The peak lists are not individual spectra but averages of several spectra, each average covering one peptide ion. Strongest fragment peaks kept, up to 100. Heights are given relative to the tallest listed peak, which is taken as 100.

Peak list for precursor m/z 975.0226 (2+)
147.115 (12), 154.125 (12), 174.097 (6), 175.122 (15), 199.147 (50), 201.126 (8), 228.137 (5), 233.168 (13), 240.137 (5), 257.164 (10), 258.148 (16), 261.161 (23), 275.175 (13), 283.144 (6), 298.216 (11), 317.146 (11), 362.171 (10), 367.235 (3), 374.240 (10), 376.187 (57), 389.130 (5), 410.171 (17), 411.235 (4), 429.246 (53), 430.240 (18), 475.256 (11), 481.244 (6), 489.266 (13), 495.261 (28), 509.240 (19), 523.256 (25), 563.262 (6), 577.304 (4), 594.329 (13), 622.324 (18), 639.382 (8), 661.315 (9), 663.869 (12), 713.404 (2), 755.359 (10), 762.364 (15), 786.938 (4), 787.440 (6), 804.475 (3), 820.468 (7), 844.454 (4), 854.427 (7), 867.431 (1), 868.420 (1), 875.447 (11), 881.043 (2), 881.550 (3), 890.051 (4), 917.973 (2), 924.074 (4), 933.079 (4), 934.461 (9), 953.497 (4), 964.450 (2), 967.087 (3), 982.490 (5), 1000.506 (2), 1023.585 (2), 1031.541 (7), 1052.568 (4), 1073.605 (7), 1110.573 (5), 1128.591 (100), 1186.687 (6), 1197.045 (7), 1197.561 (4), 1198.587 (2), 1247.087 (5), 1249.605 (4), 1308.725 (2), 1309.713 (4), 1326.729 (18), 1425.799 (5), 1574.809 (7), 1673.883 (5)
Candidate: IFDFVK[Propionamide]PGVITGDDVQK
Confidence in the match: 99%
Explained intensity: 53% | Backbone bonds with an ion: 13 of 16 | Source protein: Fructose-bisphosphate aldolase class 2 (fbaA, P0AB71) | Location: 4-20 | Order taken from the database: I1-F2, G8-V9, G12-D13
Ion assignments: {"y(1)": 147.115, "internal VQ": 228.137, "a(2)": 233.168, "y(2)-H2O": 257.164, "y(2)-NH3": 258.148, "b(2)": 261.161, "y(2)": 275.175, "internal DFV": 362.171, "internal PGVI": 367.235, "y(3)": 374.240, "b(3)": 376.187, "internal TGDD": 389.130, "internal FDF": 410.171, "y(4)": 489.266, "a(4)": 495.261, "internal FDFV": 509.240, "b(4)": 523.256, "a(5)": 594.329, "b(5)": 622.324, "y(6)": 661.315, "y(7)": 762.364, "y(14)++": 787.440, "y(8)": 875.447, "y(10)": 1031.541, "y(11)-H2O": 1110.573, "y(11)": 1128.591, "y(12)-H2O": 1309.713}

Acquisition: The origin of the sample is Escherichia coli. Frag. method: HCD.